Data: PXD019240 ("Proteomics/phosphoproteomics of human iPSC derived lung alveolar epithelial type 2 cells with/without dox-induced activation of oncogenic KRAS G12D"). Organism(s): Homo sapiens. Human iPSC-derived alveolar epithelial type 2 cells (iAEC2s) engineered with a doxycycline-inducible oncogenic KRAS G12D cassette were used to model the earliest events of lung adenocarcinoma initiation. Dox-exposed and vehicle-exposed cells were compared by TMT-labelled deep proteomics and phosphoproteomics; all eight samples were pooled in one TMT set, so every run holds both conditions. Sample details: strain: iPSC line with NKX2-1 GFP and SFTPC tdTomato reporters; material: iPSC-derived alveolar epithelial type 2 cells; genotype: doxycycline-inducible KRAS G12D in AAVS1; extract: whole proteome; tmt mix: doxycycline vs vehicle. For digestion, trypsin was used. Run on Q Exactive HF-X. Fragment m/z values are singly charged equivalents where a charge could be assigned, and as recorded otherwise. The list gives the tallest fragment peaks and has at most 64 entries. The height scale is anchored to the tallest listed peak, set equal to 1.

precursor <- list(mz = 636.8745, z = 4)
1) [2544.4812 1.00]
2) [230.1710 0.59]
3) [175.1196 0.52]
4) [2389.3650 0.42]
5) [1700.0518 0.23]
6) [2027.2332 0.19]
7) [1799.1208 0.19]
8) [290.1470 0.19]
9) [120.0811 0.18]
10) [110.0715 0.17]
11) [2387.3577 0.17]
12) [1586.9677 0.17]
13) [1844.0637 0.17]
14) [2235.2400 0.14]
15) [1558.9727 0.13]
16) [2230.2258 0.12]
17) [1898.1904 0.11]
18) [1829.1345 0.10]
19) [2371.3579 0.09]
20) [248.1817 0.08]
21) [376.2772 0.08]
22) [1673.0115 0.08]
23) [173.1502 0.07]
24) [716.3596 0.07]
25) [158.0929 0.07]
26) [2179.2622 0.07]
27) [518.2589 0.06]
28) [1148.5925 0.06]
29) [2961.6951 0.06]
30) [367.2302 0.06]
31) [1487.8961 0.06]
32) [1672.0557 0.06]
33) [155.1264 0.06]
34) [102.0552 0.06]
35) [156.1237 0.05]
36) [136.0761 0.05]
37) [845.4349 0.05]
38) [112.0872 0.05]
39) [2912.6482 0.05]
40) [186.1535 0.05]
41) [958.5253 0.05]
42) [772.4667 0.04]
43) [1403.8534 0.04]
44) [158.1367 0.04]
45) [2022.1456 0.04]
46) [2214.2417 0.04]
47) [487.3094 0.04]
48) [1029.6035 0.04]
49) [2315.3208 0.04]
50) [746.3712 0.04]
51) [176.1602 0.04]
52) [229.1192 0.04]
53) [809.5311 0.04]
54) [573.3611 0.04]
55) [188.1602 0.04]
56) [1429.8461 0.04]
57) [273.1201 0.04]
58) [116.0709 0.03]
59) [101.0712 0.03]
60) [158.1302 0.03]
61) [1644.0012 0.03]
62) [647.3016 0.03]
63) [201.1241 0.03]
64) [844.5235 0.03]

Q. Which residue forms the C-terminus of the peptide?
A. Arginine, i.e. R.

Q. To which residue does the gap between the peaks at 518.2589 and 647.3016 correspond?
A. Subtraction gives 129.0427, which matches the residue mass of glutamate (E) (129.0426).

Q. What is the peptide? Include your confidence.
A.
  [TMT6plex]-HSFDK[TMT6plex]K[TMT6plex]GVIVVEVEDR - 99%

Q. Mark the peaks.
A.
mz,ion
102.0552,imm E
110.0715,imm H
112.0872,imm R-NH3
120.0811,imm F
158.0929,y1-NH3
175.1196,y1
230.1710,intact tag
273.1201,y2-NH3
290.1470,y2
367.2302,b1
518.2589,y4
647.3016,y5
716.3596,b4
746.3712,y6
845.4349,y7
958.5253,y8
1487.8961,b7
1558.9727,a8
1586.9677,b8
1672.0557,a9
1700.0518,b9
1799.1208,b10
1829.1345,y12
1898.1904,b11
2027.2332,b12
2544.4812,parent